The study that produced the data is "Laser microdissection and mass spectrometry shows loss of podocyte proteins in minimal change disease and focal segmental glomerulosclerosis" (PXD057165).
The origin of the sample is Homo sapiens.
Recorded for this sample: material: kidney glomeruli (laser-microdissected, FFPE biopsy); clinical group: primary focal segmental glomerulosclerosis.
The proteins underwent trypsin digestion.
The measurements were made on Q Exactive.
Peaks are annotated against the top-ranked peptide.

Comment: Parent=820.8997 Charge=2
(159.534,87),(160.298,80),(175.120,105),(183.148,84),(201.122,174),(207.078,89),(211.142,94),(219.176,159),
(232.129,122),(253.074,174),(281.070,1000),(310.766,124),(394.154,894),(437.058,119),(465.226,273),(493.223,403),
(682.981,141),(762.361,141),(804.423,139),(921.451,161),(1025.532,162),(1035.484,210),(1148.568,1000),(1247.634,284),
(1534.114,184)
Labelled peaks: 175.12 is y1, 1035.48 is y8, 1148.57 is y9, 1247.63 is y10, 281.07 is b2, 394.15 is b3, 493.22 is b4, 253.07 is a2, 465.23 is a4, 183.15 is internal PL-CO, 211.14 is internal PL
Likeliest peptide: C[Pyro-carbamidomethyl]HLVIDEQPLMFR (confidence 40%); alternatively something unlisted (confidence 60%)
Measured neutral mass: 1639.785 Da